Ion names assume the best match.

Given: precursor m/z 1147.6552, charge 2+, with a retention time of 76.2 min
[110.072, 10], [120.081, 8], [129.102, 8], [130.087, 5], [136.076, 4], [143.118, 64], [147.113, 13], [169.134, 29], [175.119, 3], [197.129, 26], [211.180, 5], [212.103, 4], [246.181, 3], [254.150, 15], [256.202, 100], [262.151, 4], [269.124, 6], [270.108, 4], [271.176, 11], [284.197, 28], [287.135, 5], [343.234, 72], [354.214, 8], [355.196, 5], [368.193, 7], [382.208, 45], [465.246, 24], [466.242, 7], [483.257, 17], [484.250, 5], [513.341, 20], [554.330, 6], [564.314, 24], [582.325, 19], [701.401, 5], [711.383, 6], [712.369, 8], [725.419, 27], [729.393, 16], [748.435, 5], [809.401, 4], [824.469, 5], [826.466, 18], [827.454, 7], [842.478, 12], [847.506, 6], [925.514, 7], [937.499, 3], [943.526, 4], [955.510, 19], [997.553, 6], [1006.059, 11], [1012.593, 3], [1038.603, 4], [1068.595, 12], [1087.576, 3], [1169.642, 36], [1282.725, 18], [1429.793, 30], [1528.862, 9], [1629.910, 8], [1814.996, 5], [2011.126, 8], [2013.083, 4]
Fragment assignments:
m/z 256.202: a2
m/z 343.234: y3
m/z 143.118: a1
m/z 382.208: int(PVGQ)
m/z 1169.642: y11
m/z 1429.793: y13
m/z 169.134: int(PV-CO)
m/z 284.197: b2
m/z 725.419: y7
m/z 197.129: int(PV)
m/z 513.341: y5
m/z 582.325: int(PVGQTV)
m/z 955.510: y9
m/z 826.466: y8
m/z 1282.725: y12
m/z 483.257: int(PVGQT)
m/z 254.150: int(PVG)
m/z 147.113: y1
m/z 1068.595: y10
m/z 1006.059: y19²⁺
m/z 1528.862: y14
m/z 120.081: imm. F
m/z 1629.910: y15
m/z 129.102: y1-H2O
m/z 2011.126: y19
m/z 847.506: b8-H2O
m/z 269.124: int(GQT-H2O)
m/z 997.553: y19-NH3²⁺
m/z 287.135: int(GQT)
m/z 748.435: b7-H2O
m/z 1814.996: y17
m/z 130.087: y1-NH3
m/z 270.108: int(PDG)
m/z 246.181: y2
m/z 937.499: y9-H2O
Interpretation: [+57.0215]-LLPVGQTVFITIETPDGIPVK [60%]; or anything else [40%]

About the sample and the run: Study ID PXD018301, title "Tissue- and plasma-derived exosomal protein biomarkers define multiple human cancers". Organisms in this study: Homo sapiens and Mus musculus. Recorded for this sample: strain: 4T1 (breast cancer cell line); material: exosomes from cell culture supernatant; extract: sequential ultracentrifugation, tryptic digest. Enzymatic digestion was performed using trypsin. Fragmentation | HCD.